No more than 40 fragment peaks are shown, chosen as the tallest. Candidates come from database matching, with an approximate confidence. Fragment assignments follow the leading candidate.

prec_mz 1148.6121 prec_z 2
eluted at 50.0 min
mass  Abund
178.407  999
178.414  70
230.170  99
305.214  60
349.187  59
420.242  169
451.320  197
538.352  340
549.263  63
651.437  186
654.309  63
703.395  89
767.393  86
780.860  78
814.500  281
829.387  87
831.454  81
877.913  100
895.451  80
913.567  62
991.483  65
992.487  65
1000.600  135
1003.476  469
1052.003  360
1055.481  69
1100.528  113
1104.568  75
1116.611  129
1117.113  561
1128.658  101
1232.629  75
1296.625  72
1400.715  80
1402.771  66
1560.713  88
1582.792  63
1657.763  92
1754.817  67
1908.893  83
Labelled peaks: 451.320: y1+ +K[+304.2071], 538.352: y2+ +S, 651.437: y3+ +I, 814.500: y4+ +Y, 913.567: y5+ +V, 1000.600: y6+ +S, 1128.658: y7+ +Q, 420.242: b1+ +[+304.2071]-D, 654.309: b3+ +M[+15.9949]S, 767.393: b4+ +I, 895.451: b5+ +Q, 1055.481: b6+ +C[+57.0215], 1296.625: b8+ +IQ, 549.263: b2-H2O+, 703.395: b4-CH4SO+, 831.454: b5-CH4SO+, 991.483: b6-CH4SO+, 1104.568: b7-CH4SO+, 1232.629: b8-CH4SO+, 1116.611: parent-CH4SO++, 305.214: tag ion, 992.487: b6-CH4SO+ M+1
ID: [+304.2071]-DM[+15.9949]SIQC[+57.0215]IQSVYISK[+304.2071] (prob. 99%)
Mods: a TMTpro tag on the N-terminus, oxidation on M2, carbamidomethylation on C6 and a TMTpro tag on K14
Elemental formula: C87[13C]14H168N20[15N]4O31S2
Monoisotopic mass: 2295.2100 Da
Error: -0.1 ppm
Explained intensity: 42%
Cleavages seen: 12 of 13
Organism: Homo sapiens
Observed mass: 2295.210 Da
Specificity: one end was not made by the enzyme
Order taken from the database: M2-S3

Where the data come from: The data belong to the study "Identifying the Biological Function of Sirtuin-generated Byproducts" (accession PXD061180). The sample was prepared from Homo sapiens. The sample: strain: HCT116; material: cell lysate; extract: soluble fraction after 48-58 °C heat gradient; multiplexed treatments: water control, O-acetyl-ADP-ribose, ADP-ribose, nicotinamide, NAD, AMP (1 mM each). Proteins were subjected to digestion with trypsin. Mass spectrometer: Orbitrap Fusion Lumos. Fragmentation method: HCD.